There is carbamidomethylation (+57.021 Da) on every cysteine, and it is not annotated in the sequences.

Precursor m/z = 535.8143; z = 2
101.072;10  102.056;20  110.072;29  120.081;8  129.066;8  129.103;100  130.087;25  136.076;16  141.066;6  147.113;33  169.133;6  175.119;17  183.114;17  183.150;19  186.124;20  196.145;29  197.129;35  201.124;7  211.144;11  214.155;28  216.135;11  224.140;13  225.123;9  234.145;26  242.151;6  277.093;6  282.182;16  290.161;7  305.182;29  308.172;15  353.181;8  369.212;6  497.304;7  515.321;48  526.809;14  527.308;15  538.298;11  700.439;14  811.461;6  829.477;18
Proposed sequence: QLEGKPIASK, secure
Modifications: none
Elemental formula: C47H83N13O15
Calculated mass: 1069.6132 Da
Precursor error: +0.8 ppm
Cleavages seen: 6 of 9
Fragment matches: 101.072 is a1, 102.056 is imm(E), 129.103 is y1-H2O, 130.087 is y1-NH3, 147.113 is y1, 183.150 is internal PI-CO, 186.124 is internal GK, 211.144 is internal PI, 214.155 is a2, 216.135 is y2-H2O, 224.140 is b2-H2O, 225.123 is b2-NH3, 234.145 is y2, 242.151 is b2, 282.182 is internal PIA, 305.182 is y3, 353.181 is b3-H2O, 369.212 is internal PIAS, 497.304 is y5-H2O, 515.321 is y5, 526.809 is precursor-H2O++, 527.308 is precursor-NH3++, 538.298 is b5-H2O, 700.439 is y7, 811.461 is y8-H2O, 829.477 is y8

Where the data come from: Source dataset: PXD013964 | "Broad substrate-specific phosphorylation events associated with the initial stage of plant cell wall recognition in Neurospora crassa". Derived from Neurospora crassa. The sample: strain: FGSC 2489; genotype: wild type; medium: Vogel's salts, pre-grown on 2% sucrose; treatment: D-galacturonic acid + L-rhamnose; dose: 1 mM each; time: 2 minute. The digestion used trypsin. MS/MS acquired on Q Exactive.